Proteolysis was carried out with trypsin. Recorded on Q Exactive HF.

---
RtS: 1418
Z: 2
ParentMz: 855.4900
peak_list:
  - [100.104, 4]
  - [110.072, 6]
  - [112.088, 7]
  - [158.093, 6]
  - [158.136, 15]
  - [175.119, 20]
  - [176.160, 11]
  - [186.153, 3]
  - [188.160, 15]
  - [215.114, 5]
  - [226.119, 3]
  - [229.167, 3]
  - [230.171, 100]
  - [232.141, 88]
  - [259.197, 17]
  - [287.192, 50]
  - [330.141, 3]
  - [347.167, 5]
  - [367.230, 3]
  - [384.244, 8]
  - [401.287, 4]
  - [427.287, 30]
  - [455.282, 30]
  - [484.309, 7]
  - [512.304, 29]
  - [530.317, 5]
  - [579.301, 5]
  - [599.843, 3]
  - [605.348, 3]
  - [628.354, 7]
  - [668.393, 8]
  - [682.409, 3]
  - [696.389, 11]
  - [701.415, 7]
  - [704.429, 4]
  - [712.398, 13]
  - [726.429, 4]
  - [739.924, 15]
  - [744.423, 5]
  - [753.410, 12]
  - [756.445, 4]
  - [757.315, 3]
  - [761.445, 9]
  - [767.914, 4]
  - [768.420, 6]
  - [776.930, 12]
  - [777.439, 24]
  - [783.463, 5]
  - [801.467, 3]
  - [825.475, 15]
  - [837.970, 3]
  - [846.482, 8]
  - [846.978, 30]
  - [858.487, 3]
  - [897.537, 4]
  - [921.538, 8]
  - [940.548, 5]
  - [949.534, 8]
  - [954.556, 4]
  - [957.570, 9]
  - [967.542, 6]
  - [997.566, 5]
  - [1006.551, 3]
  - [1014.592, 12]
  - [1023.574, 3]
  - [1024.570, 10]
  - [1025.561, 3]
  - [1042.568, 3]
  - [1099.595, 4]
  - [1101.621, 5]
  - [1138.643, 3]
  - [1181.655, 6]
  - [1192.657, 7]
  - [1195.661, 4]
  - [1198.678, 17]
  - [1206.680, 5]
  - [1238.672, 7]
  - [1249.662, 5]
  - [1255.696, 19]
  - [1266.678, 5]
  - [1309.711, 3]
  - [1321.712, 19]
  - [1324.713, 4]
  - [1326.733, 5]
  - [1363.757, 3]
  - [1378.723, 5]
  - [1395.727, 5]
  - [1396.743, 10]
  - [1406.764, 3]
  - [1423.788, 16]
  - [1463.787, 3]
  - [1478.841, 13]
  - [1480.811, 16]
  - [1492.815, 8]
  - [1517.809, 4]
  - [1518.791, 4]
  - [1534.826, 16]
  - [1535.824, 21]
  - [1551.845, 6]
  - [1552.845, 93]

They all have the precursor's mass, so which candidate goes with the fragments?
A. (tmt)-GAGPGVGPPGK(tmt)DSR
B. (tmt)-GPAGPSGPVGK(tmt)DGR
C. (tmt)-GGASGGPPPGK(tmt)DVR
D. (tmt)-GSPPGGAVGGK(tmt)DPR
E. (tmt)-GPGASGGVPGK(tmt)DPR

Answer B: (tmt)-GPAGPSGPVGK(tmt)DGR.

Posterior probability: 0.99
Marked peaks:
112.09 → immonium R-17
158.09 → y1-17
175.12 → y1
215.11 → y2-17
226.12 → internal PAG
230.17 → cleaved tag
232.14 → y2
259.20 → a1
287.19 → b1
330.14 → y3-17
347.17 → y3
384.24 → b2
427.29 → a3
455.28 → b3
484.31 → a4
512.30 → b4
530.32 → internal GK(tmt)D
599.84 → y10(2+)
628.35 → y11(2+)
668.39 → a6
682.41 → b11(2+)
696.39 → b6
704.43 → y4
712.40 → y13(2+)
739.92 → b12(2+)
744.42 → y5-17
753.41 → b7
761.45 → y5
783.46 → internal PVGK(tmt)DG
846.48 → prec-18(2+)
846.98 → prec-17(2+)
921.54 → a9
940.55 → y7-17
949.53 → b9
957.57 → y7
997.57 → y8-17
1006.55 → b10
1014.59 → y8
1101.62 → y9
1181.66 → y10-17
1198.68 → y10
1238.67 → y11-17
1255.70 → y11
1309.71 → y12-17
1326.73 → y12
1406.76 → y13-17
1423.79 → y13
1478.84 → b12